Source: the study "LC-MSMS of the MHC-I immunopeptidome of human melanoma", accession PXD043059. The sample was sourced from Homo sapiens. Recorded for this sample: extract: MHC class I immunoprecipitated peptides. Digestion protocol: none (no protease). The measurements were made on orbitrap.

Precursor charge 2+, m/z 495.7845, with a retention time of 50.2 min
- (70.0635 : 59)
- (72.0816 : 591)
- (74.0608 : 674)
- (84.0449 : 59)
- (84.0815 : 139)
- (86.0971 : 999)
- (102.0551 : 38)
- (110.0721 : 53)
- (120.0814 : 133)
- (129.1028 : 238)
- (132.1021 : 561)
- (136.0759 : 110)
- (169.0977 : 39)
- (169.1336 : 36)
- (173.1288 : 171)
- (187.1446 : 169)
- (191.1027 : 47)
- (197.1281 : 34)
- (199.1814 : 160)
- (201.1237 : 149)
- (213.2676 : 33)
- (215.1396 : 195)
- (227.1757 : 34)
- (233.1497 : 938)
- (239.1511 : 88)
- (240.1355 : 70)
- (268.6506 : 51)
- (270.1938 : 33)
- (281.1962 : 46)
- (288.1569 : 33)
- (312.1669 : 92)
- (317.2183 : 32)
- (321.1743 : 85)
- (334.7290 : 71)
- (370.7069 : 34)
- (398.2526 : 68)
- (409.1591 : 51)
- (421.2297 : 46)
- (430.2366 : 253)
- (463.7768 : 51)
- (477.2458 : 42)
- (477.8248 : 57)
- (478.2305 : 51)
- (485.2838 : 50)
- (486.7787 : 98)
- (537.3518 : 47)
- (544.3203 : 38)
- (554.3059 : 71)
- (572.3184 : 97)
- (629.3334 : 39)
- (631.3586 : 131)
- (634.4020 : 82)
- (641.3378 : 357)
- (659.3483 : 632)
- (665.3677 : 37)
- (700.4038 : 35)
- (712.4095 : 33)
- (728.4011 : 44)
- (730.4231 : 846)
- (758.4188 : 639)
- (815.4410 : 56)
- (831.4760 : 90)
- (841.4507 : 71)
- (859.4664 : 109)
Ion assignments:
m/z 86.0971: immonium L/I
m/z 233.1497: y2
m/z 730.4231: a7
m/z 74.0608: immonium T
m/z 758.4188: b7
m/z 659.3483: b6
m/z 72.0816: immonium V
m/z 132.1021: y1
m/z 641.3378: b6-H2O
m/z 430.2366: b8²⁺
m/z 215.1396: y2-H2O
m/z 173.1288: internal VT-CO
m/z 201.1237: internal VT
m/z 631.3586: a6
m/z 859.4664: b8
m/z 486.7787: precursor-H2O²⁺
m/z 572.3184: b5
m/z 831.4760: a8
m/z 321.1743: b6-H2O²⁺
m/z 841.4507: b8-H2O
m/z 554.3059: b5-H2O
m/z 398.2526: b3
m/z 84.0449: immonium Q-NH3
m/z 485.2838: b4
m/z 421.2297: b8-H2O²⁺
m/z 544.3203: a5
m/z 370.7069: b7-H2O²⁺
m/z 270.1938: b2
m/z 288.1569: internal SVT
Suggested sequence: RLQSSSVTL (prob. 99%)
Modifications: none | Chemical formula: C41H75N13O15 | Calculated monoisotopic mass: 989.5506 Da | Mass error: +3.9 ppm | Bond coverage: 7 of 8 | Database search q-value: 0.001 | Source protein: Solute carrier family 25 member 36 (SLC25A36, Q96CQ1) | Residues: 33-41 | Protein's organism: Homo sapiens